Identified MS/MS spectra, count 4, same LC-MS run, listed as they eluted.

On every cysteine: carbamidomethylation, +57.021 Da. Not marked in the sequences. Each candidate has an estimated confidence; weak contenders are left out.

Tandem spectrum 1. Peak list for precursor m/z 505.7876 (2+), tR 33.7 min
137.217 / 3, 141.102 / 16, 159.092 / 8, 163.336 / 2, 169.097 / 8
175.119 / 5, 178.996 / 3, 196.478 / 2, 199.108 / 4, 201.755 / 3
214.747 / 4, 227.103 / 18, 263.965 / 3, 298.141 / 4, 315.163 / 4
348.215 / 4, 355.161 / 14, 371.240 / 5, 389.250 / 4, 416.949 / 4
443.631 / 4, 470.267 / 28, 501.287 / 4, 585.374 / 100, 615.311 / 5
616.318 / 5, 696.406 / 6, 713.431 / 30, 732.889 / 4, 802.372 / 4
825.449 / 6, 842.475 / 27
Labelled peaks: a2 (141.102); b2 (169.097); y1 (175.119); int(PE-CO) (199.108); int(PE) (227.103); b3 (298.141); y6-H2O++ (348.215); int(PEQ) (355.161); y3-H2O (371.240); y3 (389.250); y8++ (470.267); y5 (585.374); y6-NH3 (696.406); y6 (713.431); y7-NH3 (825.449); y7 (842.475)
Top hit: APEQPVTLR
Assignment confidence: near certain, 99%

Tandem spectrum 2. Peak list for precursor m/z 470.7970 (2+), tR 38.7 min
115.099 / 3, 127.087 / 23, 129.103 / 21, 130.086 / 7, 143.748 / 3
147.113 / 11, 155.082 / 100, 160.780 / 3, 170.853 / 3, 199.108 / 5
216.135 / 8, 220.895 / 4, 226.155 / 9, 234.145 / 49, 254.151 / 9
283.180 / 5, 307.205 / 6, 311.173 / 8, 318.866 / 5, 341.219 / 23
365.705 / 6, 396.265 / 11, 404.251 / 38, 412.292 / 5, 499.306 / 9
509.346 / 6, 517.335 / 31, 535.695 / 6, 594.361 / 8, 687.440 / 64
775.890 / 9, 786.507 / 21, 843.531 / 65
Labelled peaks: a2 (127.087); y1-H2O (129.103); y1-NH3 (130.086); y1 (147.113); b2 (155.082); y2-H2O (216.135); a3 (226.155); y2 (234.145); b3 (254.151); a4 (283.180); b4 (311.173); int(GLLG) (341.219); y4 (404.251); y5 (517.335); b7 (594.361); y7 (687.440); y8 (786.507); y9 (843.531)
Top hit: PGVGLLGISK
Assignment confidence: near certain, 99%

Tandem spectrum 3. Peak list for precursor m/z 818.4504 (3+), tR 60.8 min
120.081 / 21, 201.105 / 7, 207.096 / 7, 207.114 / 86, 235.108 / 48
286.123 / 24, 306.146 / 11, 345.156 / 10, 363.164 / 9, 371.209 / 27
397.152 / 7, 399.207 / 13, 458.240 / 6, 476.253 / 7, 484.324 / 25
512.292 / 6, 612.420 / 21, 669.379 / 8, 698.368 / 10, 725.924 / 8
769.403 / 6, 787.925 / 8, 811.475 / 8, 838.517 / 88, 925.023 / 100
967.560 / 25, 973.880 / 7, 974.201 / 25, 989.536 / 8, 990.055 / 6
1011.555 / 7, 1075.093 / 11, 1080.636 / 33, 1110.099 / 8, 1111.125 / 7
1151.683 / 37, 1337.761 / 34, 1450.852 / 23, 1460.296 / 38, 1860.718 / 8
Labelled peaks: F immonium (120.081); a2 (207.114); b2 (235.108); int(PMG) (286.123); b3 (306.146); b4-H2O (345.156); b4 (363.164); int(LWA) (371.209); int(PMGL) (399.207); b5-H2O (458.240); b5 (476.253); y4 (484.324); int(PMGLL) (512.292); y5 (612.420); y11++ (669.379); int(PMGLLW) (698.368); y12++ (725.924); y7 (838.517); y16++ (925.023); y8 (967.560); y17++ (989.536); y9 (1080.636); y20++ (1110.099); y10 (1151.683); y11 (1337.761); y12 (1450.852)
Top hit: SFAGLEPMGLLWALEPEKPLVR
Assignment confidence: near certain, 99%

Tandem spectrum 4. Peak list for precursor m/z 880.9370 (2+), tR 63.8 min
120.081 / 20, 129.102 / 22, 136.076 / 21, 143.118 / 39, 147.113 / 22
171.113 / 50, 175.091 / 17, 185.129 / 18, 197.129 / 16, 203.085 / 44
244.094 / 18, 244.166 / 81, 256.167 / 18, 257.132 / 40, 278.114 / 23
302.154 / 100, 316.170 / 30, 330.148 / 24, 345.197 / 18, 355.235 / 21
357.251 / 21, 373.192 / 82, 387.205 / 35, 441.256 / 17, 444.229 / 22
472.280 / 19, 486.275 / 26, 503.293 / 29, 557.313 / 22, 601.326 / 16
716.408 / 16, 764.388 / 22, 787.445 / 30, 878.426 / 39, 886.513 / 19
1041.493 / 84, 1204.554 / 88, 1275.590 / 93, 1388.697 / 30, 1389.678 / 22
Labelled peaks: y1-H2O (129.102); Y immonium (136.076); a2 (143.118); y1 (147.113); b2 (171.113); int(MA-CO) (175.091); int(AL) (185.129); int(MA) (203.085); y2 (244.166); int(ALA) (256.167); int(YN) (278.114); b3 (302.154); int(MAL) (316.170); a4 (345.197); y3 (357.251); b4 (373.192); int(MALA) (387.205); y4 (472.280); b5 (486.275); b6 (557.313); y5 (601.326); y6 (764.388); y7 (878.426); y8 (1041.493); y9 (1204.554); y10 (1275.590)
Top hit: AVMALAYYNYEDLPK
Assignment confidence: near certain, 99%

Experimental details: Taxon: Homo sapiens. The experiment used HCD for fragmentation.